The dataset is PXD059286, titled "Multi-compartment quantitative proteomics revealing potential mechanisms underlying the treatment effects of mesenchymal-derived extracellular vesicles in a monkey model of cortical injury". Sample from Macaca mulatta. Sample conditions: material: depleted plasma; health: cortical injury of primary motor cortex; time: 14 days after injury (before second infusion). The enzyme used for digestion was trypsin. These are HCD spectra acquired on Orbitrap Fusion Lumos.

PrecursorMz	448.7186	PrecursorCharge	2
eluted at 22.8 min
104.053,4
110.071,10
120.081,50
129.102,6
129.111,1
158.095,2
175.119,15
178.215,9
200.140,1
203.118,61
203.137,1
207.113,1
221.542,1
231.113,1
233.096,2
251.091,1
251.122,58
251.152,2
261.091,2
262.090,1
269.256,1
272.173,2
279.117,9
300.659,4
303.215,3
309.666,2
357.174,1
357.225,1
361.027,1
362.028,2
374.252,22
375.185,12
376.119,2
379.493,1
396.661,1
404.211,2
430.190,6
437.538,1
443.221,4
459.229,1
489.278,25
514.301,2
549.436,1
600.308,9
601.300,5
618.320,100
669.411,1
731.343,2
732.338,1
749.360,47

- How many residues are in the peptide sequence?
  Residue count: 7.

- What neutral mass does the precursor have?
  The m/z less the proton mass (1.00728), all multiplied by 2, is 895.423 Da.

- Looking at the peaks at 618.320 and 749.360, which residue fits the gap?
  Measured gap 131.040 versus residue mass 131.040: a match to methionine (M).

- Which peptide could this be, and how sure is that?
  FMEDAKR 0.99

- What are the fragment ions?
  618.320 -> y5, 251.122 -> a2, 120.081 -> imm F, 749.360 -> y6, 489.278 -> y4, 374.252 -> y3, 175.119 -> y1, 375.185 -> y6++, 279.117 -> b2, 600.308 -> y5-H2O, 601.300 -> y5-NH3, 104.053 -> imm M, 300.659 -> y5-H2O++, 303.215 -> y2, 309.666 -> y5++, 261.091 -> int. ME, 158.095 -> y1-NH3, 233.096 -> int. ME-CO, 376.119 -> int. MED, 200.140 -> int. AK, 357.225 -> y3-NH3, 732.338 -> y6-NH3

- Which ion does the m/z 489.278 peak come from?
  m/z 489.278 is y4: the last 4 residues (DAKR), charge 1+.

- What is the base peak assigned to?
  m/z 618.320 corresponds to y5, i.e. the last 5 residues (EDAKR), charge 1+.

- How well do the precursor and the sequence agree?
  From the calculated m/z, 448.7184, an error of +0.5 ppm follows.

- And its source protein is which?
  Serpin domain-containing protein (EGK_18506, A0A5K1UMZ5), residues 178 to 184; it is shared, with other genes numbering 1.